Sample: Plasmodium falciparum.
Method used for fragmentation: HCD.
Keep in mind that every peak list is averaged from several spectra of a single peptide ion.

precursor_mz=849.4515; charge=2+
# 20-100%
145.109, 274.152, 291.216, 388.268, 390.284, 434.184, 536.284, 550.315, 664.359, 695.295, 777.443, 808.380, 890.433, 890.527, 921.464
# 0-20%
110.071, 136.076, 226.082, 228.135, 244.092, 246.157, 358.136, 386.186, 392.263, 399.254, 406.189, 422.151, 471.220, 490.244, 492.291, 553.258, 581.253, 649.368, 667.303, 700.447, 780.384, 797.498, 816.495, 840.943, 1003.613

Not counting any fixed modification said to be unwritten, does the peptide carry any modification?
Yes (an iTRAQ 4-plex tag on the N-terminus, carbamidomethylation on C2, carbamidomethylation on C9 and an iTRAQ 4-plex tag on K11).

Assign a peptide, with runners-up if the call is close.
(+144.10)-EC(+57.02)FNLILNC(+57.02)VK(+144.10), 0.99

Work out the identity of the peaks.
- 291.22: y1
- 390.28: y2
- 550.32: y3
- 664.36: y4
- 777.44: y5
- 890.53: y6
- 1003.61: y7
- 274.15: b1
- 434.18: b2
- 581.25: b3
- 695.30: b4
- 808.38: b5
- 921.46: b6
- 246.16: a1
- 406.19: a2
- 553.26: a3
- 667.30: a4
- 780.38: a5
- 840.94: precursor-17^2+
- 228.14: int. NL
- 422.15: int. C(+57.02)FN
- 145.11: cleaved tag